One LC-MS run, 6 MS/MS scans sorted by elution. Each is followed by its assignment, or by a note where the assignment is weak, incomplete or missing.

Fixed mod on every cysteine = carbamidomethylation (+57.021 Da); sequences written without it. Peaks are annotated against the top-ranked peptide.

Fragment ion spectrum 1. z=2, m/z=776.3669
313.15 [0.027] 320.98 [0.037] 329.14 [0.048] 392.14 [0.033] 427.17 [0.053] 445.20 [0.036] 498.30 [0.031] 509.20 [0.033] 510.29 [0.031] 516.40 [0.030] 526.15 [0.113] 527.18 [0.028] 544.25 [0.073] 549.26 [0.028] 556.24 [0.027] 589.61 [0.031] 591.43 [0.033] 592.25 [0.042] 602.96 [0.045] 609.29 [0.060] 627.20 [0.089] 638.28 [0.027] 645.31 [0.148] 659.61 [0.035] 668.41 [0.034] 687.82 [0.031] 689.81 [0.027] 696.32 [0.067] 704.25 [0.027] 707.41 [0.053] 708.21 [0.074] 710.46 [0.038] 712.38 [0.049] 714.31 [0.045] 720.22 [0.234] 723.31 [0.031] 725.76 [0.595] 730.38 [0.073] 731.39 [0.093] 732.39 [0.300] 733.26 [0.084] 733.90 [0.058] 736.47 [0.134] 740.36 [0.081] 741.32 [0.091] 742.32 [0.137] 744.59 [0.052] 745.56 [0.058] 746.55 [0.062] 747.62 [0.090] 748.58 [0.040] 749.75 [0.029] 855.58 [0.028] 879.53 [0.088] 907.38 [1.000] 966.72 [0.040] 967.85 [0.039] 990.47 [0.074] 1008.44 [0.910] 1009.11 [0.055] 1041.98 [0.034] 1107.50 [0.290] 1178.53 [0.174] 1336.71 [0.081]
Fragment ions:
  549.26 y5+
  723.31 y7+ +SS
  907.38 y9+ +PS
  1008.44 y10+ +T
  1107.50 y11+ +V
  1178.53 y12+ +A
  1336.71 y14+ +SA
  445.20 b5+
  544.25 b6+ +V
  645.31 b7+ +T
  742.32 b8+ +P
  990.47 y10-H2O+
  427.17 b5-H2O+
  526.15 b6-H2O+
  627.20 b7-H2O+
  714.31 a8+
Candidate: SQSAAVTPSSSTS(fo)SAR
Confidence: 0.30
Also possible: SQSAAVTPSSSTSS(fo)AR (confidence 0.30); SQSAAVTPSSST(fo)SSAR (confidence 0.15); SQSAAVTPSS(fo)STSSAR (confidence 0.10); another sequence or form (confidence 0.15)

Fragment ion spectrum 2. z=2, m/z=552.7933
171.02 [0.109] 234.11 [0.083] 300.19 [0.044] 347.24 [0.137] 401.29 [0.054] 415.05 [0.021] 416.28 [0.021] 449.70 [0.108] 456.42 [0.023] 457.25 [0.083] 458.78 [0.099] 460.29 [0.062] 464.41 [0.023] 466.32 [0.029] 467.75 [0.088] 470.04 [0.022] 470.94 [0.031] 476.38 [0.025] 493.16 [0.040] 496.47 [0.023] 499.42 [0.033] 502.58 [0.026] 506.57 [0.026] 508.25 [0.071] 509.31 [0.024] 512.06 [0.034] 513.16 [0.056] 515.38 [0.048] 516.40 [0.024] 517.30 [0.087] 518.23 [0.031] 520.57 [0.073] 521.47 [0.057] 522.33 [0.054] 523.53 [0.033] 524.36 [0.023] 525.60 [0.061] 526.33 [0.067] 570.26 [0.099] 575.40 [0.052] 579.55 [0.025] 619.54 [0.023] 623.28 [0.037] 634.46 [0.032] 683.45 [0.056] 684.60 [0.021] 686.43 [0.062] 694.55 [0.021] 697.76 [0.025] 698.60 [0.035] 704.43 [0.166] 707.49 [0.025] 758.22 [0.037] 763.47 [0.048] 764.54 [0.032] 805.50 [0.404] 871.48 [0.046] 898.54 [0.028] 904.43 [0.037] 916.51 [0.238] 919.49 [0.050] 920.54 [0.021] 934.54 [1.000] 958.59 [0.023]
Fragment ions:
  234.11 y2+ +SK
  347.24 y3+ +I
  460.29 y4+ +I
  575.40 y5+ +D
  704.43 y6+ +T(fo)
  805.50 y7+ +T
  934.54 y8+ +E
  467.75 y8++
  517.30 y9++ +V
  171.02 b2+ +AV
  300.19 b3+ +E
  401.29 b4+ +T
  871.48 b8+
  958.59 b9+ +S
  686.43 y6-H2O+
  916.51 y8-H2O+
  458.78 y8-H2O++
Candidate: AVETT(fo)DIISK
Confidence: 0.90

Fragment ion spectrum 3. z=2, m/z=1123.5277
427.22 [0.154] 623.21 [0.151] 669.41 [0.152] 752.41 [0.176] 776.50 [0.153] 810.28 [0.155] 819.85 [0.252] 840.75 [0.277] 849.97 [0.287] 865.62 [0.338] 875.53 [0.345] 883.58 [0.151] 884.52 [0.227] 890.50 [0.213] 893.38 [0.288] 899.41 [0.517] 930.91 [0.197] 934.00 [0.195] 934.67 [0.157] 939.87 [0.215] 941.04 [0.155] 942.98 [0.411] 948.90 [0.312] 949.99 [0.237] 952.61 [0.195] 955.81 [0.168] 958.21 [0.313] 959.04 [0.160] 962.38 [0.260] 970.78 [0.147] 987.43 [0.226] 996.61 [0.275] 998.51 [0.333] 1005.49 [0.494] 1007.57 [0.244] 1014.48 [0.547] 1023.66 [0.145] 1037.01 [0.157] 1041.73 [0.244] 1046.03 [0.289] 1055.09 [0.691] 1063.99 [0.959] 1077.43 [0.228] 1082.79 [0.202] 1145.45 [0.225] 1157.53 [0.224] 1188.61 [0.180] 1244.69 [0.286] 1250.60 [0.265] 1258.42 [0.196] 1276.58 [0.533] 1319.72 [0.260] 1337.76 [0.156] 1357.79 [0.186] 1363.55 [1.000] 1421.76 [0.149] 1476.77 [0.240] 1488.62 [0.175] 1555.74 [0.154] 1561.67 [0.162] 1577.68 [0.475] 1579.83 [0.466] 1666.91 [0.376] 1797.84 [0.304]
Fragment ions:
  962.38 y9+
  1077.43 y10+ +N(deam)
  1276.58 y12+ +AQ
  1363.55 y13+ +S
  1476.77 y14+ +L
  1577.68 y15+ +T
  427.22 b4+
  669.41 b6+ +LE
  883.58 b8+ +TL
  1421.76 b13+
  1579.83 b15+ +SA
  1666.91 b16+ +S
  1797.84 b17+ +M
  899.41 b17++
  1014.48 b19++ +TE
  1063.99 b20++ +V
  752.41 b7-H2O+
  952.61 b9-H2O+
  1561.67 b15-H2O+
Candidate: IESPLETLSAQN(deam)HSASMTEVT
Confidence: 0.95

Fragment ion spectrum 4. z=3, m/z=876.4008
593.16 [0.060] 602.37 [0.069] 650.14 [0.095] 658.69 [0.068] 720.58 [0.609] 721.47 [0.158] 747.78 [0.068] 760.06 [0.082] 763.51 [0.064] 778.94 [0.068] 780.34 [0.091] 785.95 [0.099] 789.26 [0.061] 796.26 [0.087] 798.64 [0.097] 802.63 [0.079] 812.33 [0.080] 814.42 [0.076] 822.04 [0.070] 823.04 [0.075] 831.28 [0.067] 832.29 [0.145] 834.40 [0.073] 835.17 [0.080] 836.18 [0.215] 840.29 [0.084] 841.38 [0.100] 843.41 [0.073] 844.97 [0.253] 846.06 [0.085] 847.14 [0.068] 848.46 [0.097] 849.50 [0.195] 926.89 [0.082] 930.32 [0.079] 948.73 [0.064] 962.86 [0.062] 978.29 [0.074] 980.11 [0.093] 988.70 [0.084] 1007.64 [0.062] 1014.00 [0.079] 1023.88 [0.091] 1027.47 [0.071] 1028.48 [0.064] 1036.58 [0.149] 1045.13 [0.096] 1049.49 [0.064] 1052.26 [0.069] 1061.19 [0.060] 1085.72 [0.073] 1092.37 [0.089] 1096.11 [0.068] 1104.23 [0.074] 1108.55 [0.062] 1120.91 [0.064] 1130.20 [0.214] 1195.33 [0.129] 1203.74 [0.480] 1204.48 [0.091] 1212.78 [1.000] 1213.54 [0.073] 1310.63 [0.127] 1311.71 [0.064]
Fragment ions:
  836.18 y8+
  1108.55 y11+ +SGQ
  1310.63 y13+ +SD
  848.46 b7+
  1204.48 b10+ +NEL
  832.29 b15++
  1096.11 b20++
  1212.78 b22++ +SF
  831.28 b7-NH3+
  980.11 b18-H2O++
  1036.58 b19-H2O++
  1311.71 y13+ M+1
Candidate: ESKQN(deam)EMNELISDSGQNAITSFPS
Confidence: 0.20
Also possible: ESKQNEMN(deam)ELISDSGQNAITSFPS (confidence 0.15); ESKQ(deam)NEMNELISDSGQNAITSFPS (confidence 0.05); ESKQNEMNELISDSGQN(deam)AITSFPS (confidence 0.05); another sequence or form (confidence 0.55)

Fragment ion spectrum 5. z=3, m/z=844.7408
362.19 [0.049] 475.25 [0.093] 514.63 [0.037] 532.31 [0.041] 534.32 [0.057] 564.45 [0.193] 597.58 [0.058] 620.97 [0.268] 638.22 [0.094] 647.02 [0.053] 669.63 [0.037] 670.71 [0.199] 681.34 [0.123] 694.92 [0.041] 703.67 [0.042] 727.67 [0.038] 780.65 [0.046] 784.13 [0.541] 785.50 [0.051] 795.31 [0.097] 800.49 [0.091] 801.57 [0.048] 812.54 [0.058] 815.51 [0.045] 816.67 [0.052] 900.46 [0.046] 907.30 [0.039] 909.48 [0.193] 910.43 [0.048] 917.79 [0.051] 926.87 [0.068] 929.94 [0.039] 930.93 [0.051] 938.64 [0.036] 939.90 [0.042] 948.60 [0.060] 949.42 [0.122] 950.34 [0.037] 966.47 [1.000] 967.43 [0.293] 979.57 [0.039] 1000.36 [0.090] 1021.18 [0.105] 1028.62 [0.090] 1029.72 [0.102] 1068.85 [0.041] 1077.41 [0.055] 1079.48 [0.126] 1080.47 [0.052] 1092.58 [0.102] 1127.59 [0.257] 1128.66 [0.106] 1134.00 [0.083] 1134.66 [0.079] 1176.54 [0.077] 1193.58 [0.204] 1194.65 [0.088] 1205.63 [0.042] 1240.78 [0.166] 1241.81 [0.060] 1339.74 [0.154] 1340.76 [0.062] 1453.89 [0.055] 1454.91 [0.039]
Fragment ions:
  534.32 y4+
  681.34 y5+ +F
  795.31 y6+ +N
  909.48 y7+ +N
  966.47 y8+ +G
  1079.48 y9+ +I
  1193.58 y10+ +N
  597.58 y10++
  647.02 y11++ +V
  703.67 y12++ +L
  1029.72 y17++
  362.19 b3+ +TM(ox)I
  475.25 b4+ +I
  638.22 b5+ +Y
  785.50 b6+ +F
  900.46 b7+ +D
  1028.62 b8+ +Q
  1127.59 b9+ +V
  564.45 b9++
  1240.78 b10+ +L
  620.97 b10++
  1339.74 b11+ +V
  670.71 b11++
  1453.89 b12+ +N
  727.67 b12++
  784.13 b13++ +I
  812.54 b14++ +G
  1000.36 b17++ +NNF
  949.42 y8-NH3+
  1176.54 y10-NH3+
  910.43 y7+ M+1
  950.34 y8-NH3+ M+1
  967.43 y8+ M+1
  1080.47 y9+ M+1
  1128.66 b9+ M+1
  1194.65 y10+ M+1
  1241.81 b10+ M+1
  1340.76 b11+ M+1
  1454.91 b12+ M+1
Candidate: TM(ox)IIYFDQVLVNIGNNFDS(fo)ER
Confidence: 0.85
Also possible: another sequence or form (confidence 0.15)

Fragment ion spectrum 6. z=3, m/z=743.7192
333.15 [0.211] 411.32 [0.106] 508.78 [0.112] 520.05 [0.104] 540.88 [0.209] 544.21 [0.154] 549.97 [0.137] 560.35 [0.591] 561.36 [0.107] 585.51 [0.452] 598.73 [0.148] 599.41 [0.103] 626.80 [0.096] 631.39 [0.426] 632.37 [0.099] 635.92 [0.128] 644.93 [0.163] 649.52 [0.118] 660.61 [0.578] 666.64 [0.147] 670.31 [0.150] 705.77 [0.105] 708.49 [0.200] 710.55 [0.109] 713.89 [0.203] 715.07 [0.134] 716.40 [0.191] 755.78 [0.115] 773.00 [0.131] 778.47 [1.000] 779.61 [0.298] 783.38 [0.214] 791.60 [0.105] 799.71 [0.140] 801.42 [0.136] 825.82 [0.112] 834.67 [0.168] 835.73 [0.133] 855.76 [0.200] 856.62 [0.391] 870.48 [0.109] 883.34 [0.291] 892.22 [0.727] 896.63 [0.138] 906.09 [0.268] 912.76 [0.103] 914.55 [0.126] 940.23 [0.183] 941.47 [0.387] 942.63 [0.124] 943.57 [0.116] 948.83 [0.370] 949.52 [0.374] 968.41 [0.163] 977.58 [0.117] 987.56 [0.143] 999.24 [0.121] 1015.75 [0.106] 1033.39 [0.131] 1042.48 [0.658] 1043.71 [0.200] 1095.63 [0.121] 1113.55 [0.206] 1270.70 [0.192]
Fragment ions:
  333.15 y2+ +WK
  560.35 y4+ +NL
  631.39 y5+ +A
  778.47 y6+ +F
  941.47 y7+ +Y
  1042.48 y8+ +T
  1113.55 y9+ +A
  544.21 b5+
  801.42 b8+ +GTV
  914.55 b9+ +I
  644.93 b13++
  948.83 b18++
  783.38 b8-H2O+
  549.97 b11-H2O++
  585.51 b12-H2O++
  635.92 b13-H2O++
  892.22 b17++ or y16-H2O++
  561.36 y4+ M+1
  632.37 y5+ M+1
  779.61 y6+ M+1
  942.63 y7+ M+1
Candidate: (fo)-VSTIDGTVITTATYFANLWK
Confidence: 0.45
Also possible: VS(fo)TIDGTVITTATYFANLWK (confidence 0.30); VST(fo)IDGTVITTATYFANLWK (confidence 0.10); another sequence or form (confidence 0.15)

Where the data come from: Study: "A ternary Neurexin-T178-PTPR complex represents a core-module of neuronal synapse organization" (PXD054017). Organisms in this study: Mus musculus and Rattus norvegicus. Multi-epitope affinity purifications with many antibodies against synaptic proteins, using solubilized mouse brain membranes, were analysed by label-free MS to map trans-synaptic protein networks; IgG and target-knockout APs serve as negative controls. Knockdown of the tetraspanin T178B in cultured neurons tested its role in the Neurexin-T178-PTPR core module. Recorded for this sample: material: brain membrane fraction; treatment: affinity purification with anti-NRX1-3; method: Orbitrap Elite, CID top10. The peptides result from digestion with trypsin. For these spectra the fragmentation method was CID. MS2 resolution: low (0.5 m/z tolerance).